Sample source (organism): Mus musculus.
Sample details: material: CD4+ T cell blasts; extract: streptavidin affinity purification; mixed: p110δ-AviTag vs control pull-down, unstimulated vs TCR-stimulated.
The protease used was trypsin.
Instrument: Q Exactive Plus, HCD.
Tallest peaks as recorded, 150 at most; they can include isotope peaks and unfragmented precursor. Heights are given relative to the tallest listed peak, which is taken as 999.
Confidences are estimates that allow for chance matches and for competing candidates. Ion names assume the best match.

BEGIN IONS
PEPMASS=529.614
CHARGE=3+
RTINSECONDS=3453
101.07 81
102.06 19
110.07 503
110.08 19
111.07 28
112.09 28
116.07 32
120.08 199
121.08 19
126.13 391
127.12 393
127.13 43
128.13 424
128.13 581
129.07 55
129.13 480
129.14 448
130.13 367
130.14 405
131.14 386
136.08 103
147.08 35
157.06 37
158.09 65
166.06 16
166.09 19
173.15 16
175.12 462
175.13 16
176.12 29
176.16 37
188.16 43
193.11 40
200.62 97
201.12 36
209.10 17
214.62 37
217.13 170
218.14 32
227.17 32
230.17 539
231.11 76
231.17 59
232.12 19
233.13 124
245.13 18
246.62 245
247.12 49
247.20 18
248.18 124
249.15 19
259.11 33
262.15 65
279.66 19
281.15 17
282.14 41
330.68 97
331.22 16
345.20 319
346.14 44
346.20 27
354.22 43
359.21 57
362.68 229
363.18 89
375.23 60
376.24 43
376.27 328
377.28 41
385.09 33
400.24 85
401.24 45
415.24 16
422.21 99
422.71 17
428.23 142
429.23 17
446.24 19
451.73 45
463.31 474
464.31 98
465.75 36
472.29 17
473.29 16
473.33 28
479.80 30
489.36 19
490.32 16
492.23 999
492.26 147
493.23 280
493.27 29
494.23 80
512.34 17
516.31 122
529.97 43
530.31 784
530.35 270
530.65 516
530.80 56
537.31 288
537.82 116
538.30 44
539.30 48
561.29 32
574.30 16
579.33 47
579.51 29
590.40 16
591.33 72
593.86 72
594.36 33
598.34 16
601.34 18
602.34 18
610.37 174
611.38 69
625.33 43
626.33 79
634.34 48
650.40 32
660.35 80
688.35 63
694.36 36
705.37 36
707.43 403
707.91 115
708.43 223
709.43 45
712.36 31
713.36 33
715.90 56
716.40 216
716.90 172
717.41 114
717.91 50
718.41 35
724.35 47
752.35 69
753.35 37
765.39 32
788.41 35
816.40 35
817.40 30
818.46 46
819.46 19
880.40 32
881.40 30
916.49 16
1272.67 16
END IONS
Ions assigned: {"101.07": "imm(Q)", "120.08": "imm(F)", "121.08": "imm(F) M+1", "126.13": "reporter ion", "127.12": "reporter ion", "127.13": "reporter ion", "128.13": "reporter ion", "128.13": "reporter ion", "129.13": "reporter ion", "129.14": "reporter ion", "130.13": "reporter ion", "130.14": "reporter ion", "131.14": "reporter ion", "136.08": "imm(Y)", "230.17": "intact tag", "231.17": "intact tag M+1", "345.20": "b1", "346.20": "b1 M+1", "354.22": "y4^2", "376.27": "y1", "377.28": "y1 M+1", "428.23": "b2-64", "429.23": "b2-64 M+1", "463.31": "y2", "464.31": "y2 M+1", "492.23": "b2", "493.23": "b2 M+1", "539.30": "y7-18^2", "561.29": "a3", "610.37": "y3", "611.38": "y3 M+1", "688.35": "b4-64", "707.43": "y4", "708.43": "y4 M+1", "709.43": "y4 M+2", "724.35": "a4", "752.35": "b4", "753.35": "b4 M+1", "816.40": "b5-64", "817.40": "b5-64 M+1", "818.46": "y5-17", "819.46": "y5-17 M+1", "880.40": "b5", "881.40": "b5 M+1"}
Best candidate: [+229.1629]-DM[+15.9949]PYQPFSK[+229.1629], 0.99
Modifications: a TMT 6/10/11-plex tag on the N-terminus, oxidation on M2 and a TMT 6/10/11-plex tag on K9; Chemical formula: C67[13C]8H113N13[15N]2O20S; Matched intensity: 53%; Cleavages seen: 7 of 8; Protein: Eukaryotic translation initiation factor 3 subunit D (Eif3d, O70194); Position in protein: 27-35; Stretches of unproven order: P3-Y4